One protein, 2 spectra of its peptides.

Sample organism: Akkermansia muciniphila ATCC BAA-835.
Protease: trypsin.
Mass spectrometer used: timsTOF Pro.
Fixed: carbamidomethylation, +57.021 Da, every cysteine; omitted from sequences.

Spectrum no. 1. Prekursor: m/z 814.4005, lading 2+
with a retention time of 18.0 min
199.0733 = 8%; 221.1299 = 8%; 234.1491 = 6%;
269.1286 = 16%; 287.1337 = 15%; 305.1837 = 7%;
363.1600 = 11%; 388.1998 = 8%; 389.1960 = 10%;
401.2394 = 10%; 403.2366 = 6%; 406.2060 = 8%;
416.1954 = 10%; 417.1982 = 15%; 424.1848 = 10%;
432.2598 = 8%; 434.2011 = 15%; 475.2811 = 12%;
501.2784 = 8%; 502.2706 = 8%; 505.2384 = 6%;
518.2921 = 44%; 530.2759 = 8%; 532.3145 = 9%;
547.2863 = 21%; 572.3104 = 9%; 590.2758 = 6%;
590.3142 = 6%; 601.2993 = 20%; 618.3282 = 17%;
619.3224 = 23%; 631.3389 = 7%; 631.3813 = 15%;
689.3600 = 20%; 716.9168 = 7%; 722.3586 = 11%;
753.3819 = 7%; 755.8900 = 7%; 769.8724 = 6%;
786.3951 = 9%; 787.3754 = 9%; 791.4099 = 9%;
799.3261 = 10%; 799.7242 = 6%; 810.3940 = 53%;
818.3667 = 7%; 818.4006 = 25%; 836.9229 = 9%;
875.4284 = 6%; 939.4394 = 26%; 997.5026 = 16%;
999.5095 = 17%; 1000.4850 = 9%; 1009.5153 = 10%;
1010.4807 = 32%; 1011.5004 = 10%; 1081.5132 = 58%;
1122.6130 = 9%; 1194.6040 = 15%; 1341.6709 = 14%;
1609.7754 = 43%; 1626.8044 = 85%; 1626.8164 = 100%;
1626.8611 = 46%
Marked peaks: 1081.5132 -> y11; 810.3940 -> y8; 1010.4807 -> y10; 939.4394 -> y9; 818.4006 -> b8; 547.2863 -> b5; 601.2993 -> b6-NH3; 689.3600 -> b7; 618.3282 -> b6; 269.1286 -> b3-H2O; 287.1337 -> b3; 434.2011 -> b4; 1194.6040 -> y12; 1341.6709 -> y13; 475.2811 -> y5; 416.1954 -> b4-H2O; 572.3104 -> y6-H2O; 406.2060 -> a4; 305.1837 -> y3; 753.3819 -> y7; 590.3142 -> y6; 769.8724 -> y15-H2O^2; 403.2366 -> int(FLAA); 875.4284 -> b9; 234.1491 -> y2
Candidate peptides: {"ANTFLAAEGYDLGASK": "near certain"}

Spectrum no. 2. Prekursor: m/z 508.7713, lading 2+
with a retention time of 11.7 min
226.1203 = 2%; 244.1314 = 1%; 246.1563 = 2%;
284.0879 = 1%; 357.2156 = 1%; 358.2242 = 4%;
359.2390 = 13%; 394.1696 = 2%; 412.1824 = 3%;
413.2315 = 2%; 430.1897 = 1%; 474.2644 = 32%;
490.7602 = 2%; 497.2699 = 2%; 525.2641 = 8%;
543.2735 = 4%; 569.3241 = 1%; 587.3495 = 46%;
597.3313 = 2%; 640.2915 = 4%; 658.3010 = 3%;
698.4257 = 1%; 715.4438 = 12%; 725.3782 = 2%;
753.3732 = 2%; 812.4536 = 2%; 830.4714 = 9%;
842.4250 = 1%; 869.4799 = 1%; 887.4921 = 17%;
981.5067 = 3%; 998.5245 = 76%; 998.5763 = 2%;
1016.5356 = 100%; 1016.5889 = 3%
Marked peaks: 1016.5356 -> precursor; 587.3495 -> y5; 474.2644 -> y4; 887.4921 -> y8; 359.2390 -> y3; 715.4438 -> y6; 830.4714 -> y7; 525.2641 -> b5-H2O; 543.2735 -> b5; 640.2915 -> b6-H2O; 358.2242 -> y6^2; 658.3010 -> b6; 412.1824 -> b4-H2O; 753.3732 -> b7-H2O; 812.4536 -> y7-H2O; 246.1563 -> y2; 430.1897 -> b4; 698.4257 -> y6-NH3; 284.0879 -> b3-H2O; 842.4250 -> b8; 869.4799 -> y8-H2O
Candidate peptides: {"EGDKLDLAR": "near certain"}

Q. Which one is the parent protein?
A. Phosphoglycerate kinase (pgk, B2UKW8).

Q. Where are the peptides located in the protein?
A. ANTFLAAEGYDLGASK (223-238), EGDKLDLAR (240-248).

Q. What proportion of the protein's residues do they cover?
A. The peptides cover 25 of the 403 residues, i.e. 6%.